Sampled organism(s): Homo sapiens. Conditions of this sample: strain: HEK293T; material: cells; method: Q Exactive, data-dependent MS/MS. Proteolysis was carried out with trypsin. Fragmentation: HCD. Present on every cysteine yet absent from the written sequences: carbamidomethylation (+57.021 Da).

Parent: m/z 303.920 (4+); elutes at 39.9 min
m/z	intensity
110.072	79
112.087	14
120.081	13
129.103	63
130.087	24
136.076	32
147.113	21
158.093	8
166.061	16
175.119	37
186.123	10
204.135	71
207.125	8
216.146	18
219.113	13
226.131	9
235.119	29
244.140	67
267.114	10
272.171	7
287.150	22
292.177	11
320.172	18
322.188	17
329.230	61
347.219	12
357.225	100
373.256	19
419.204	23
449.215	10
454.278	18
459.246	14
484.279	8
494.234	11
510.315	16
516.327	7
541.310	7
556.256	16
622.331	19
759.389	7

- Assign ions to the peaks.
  {"147.113": "y1 +K", "204.135": "y2 +G", "622.331": "y5 +FRN[Deamidated]", "759.389": "y6 +H", "244.140": "b2 +RS", "357.225": "b3 +L", "454.278": "b4 +P", "129.103": "y1-H2O", "130.087": "y1-NH3", "186.123": "y2-H2O", "226.131": "b2-H2O", "216.146": "a2", "329.230": "a3", "207.125": "int(PH-CO)", "235.119": "int(PH)", "419.204": "int(FRN[Deamidated])", "110.072": "imm(H)", "112.087": "imm(R-NH3)", "120.081": "imm(F)"}

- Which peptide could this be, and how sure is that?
  RSLPHFRN[Deamidated]GK
Estimated confidence: firm

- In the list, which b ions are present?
  b2, b3 and b4.

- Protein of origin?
  Structural maintenance of chromosomes flexible hinge domain-containing protein 1 (SMCHD1, A6NHR9), residues 1789 to 1798.

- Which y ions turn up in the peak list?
  y1, y2, y5 and y6.